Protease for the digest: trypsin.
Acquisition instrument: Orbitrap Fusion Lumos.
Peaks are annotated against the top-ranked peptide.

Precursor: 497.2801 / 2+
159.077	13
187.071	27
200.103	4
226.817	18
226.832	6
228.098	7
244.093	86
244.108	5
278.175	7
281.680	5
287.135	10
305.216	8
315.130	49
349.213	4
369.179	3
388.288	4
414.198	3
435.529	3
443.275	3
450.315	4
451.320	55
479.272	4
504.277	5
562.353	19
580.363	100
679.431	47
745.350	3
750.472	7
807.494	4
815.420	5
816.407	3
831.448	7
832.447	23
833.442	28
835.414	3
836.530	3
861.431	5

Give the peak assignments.
y1 = 451.320; y2 = 580.363; y3 = 679.431; y4 = 750.472; y5 = 807.494; b2 = 187.071; b3 = 244.093; b4 = 315.130; b5 = 414.198; y2-H2O = 562.353; a2 = 159.077; a4 = 287.135; internal AGA = 200.103; whole tag = 305.216

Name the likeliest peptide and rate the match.
DAGAVEK[TMTpro] (98%)

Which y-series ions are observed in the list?
y1, y2, y3, y4 and y5.